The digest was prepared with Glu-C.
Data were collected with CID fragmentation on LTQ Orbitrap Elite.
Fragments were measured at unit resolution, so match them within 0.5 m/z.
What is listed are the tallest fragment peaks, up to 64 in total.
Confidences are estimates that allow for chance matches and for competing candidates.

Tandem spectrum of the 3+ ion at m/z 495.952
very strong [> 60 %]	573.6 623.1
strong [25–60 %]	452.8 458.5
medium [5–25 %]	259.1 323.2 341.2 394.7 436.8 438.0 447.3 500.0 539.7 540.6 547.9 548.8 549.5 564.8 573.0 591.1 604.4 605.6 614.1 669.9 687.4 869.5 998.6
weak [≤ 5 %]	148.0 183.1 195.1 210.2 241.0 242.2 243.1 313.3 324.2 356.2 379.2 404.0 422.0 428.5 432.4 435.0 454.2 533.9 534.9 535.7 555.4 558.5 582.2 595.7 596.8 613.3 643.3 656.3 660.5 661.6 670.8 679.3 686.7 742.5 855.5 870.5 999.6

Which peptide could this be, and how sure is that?
[Acetyl]-AKVPRNFKLLEE 0.99

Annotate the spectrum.
y1 (148.0); y2-18 (259.1); a3 (313.3); b3-18 (323.2); b3 (341.2); b7^2 (428.5); y11^3 (458.5); b9-18^2 (539.7); y9-17^2 or y9-18^2 (564.8); y9^2 (573.6); b10^2 (605.6); y10^2 (623.1); b11^2 (669.9); b7 (855.5)

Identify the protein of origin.
Ubiquitin-conjugating enzyme spm2 (spm2, O74983), residues 2 to 13.

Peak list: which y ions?
y1, y9, y10 and y11.

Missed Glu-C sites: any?
1 found, after E11.